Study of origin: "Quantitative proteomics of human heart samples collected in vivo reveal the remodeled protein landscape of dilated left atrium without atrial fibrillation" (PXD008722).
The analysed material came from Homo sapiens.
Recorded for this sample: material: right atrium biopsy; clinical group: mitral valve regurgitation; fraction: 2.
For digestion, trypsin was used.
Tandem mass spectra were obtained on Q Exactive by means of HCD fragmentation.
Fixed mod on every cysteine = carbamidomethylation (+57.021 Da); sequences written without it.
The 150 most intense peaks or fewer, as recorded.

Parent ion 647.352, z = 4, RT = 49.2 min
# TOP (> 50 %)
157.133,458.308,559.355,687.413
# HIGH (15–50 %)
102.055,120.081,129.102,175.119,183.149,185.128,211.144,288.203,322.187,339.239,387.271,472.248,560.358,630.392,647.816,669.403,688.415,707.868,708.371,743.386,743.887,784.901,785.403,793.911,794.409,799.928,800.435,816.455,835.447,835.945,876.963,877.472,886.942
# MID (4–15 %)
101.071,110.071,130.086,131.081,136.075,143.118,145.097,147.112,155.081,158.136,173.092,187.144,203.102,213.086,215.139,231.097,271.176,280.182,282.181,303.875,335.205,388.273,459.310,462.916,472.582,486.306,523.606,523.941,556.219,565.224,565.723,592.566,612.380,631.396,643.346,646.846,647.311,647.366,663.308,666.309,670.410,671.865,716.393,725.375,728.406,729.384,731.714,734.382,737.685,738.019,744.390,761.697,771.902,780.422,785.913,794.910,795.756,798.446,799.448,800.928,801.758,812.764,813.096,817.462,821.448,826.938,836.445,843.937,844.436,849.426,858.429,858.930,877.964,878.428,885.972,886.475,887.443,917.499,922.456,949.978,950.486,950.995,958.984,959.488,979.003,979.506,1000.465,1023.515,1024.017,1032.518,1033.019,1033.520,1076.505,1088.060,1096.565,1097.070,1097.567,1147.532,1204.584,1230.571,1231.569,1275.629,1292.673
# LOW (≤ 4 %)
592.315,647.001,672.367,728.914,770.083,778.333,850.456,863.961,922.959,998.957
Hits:
1. ALPIKFTEGLRNEEATEGATAVLR, probability 99%
Modifications: none
Elemental formula: C113H188N32O37
Calculated monoisotopic mass: 2585.3813 Da
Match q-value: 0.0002
Protein match: Obscurin (OBSCN, Q5VST9)
Assigned peaks:
102.055,immonium E
120.081,immonium F
145.097,int(AT-CO)
155.081,int(AT-H2O)
157.133,a(2)+
158.136,a(2)+ isotope
173.092,int(AT)
175.119,y(1)+
183.149,int(LP-CO)
185.128,b(2)+
203.102,int(TE-CO)
211.144,int(LP)
213.086,int(TE-H2O)
231.097,int(TE)
271.176,y(2)-NH3+
280.182,y(5)++
282.181,b(3)+
288.203,y(2)+
335.205,y(7)-H2O++
339.239,int(PIK)
387.271,y(3)+
388.273,y(3)+ isotope
458.308,y(4)+
459.310,y(4)+ isotope
486.306,int(PIKF)
559.355,y(5)+
560.358,y(5)+ isotope
612.380,y(6)-H2O+
630.392,y(6)+
631.396,y(6)+ isotope
669.403,y(7)-H2O+
670.410,y(7)-H2O+ isotope
687.413,y(7)+
688.415,y(7)+ isotope
716.393,int(PIKFTE)
798.446,y(8)-H2O+
799.448,y(8)-H2O+ isotope
799.928,b(14)++
800.435,b(14)++ isotope
816.455,y(8)+
817.462,y(8)+ isotope
826.938,b(15)-NH3++
835.447,b(15)++
835.945,b(15)++ isotope
836.445,b(15)++ 2nd isotope
843.937,y(16)++
844.436,y(16)++ isotope
876.963,b(16)-H2O++
877.472,b(16)-H2O++ isotope
885.972,b(16)++
886.475,b(16)++ isotope
917.499,y(9)+
949.978,y(18)-H2O++
950.486,b(17)++
950.995,b(17)++ isotope
958.984,y(18)++
959.488,y(18)++ isotope
979.003,b(18)++
979.506,b(18)++ isotope
1023.515,y(19)-H2O++
1024.017,y(19)-H2O++ isotope
1032.518,y(19)++
1033.019,y(19)++ isotope
1033.520,y(19)++ 2nd isotope
1088.060,y(20)-NH3++
1096.565,y(20)++
1097.070,y(20)++ isotope
1097.567,y(20)++ 2nd isotope